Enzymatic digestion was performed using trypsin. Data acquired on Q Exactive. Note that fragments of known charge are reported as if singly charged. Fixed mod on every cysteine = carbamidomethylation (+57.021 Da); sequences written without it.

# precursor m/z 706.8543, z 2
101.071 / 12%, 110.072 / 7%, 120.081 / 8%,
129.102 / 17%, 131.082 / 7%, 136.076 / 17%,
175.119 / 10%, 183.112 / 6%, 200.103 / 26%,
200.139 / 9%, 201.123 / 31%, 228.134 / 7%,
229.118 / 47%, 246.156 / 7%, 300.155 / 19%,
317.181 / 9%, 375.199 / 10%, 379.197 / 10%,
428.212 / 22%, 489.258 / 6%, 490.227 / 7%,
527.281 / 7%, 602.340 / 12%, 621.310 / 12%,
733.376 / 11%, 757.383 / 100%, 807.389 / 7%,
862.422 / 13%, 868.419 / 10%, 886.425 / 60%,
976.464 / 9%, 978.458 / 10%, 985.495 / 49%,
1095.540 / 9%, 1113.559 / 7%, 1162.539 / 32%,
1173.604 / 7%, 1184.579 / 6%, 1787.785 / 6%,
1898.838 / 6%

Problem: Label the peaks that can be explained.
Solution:
175.119,y1 +R
246.156,y2 +A
375.199,y3 +E
490.227,y4 +D
757.383,y7 +PAV
379.197,y7^2
886.425,y8 +E
985.495,y9 +V
1113.559,y10 +Q
1184.579,y11 +A
229.118,b2 +DL
300.155,b3 +A
428.212,b4 +Q
527.281,b5 +V
868.419,y8-H2O
1095.540,y10-H2O
807.389,b8-NH3
201.123,a2
200.103,internal AQ
200.139,internal QV-CO
228.134,internal QV
101.071,imm(Q)

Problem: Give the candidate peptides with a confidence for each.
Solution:
* DLAQVEPAVDEAR 99%

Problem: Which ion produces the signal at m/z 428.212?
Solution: The ion b4 accounts for m/z 428.212: the first 4 residues (DLAQ), charge 1+.

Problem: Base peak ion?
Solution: Peak at m/z 757.383, assigned y7: the last 7 residues (PAVDEAR), charge 1+.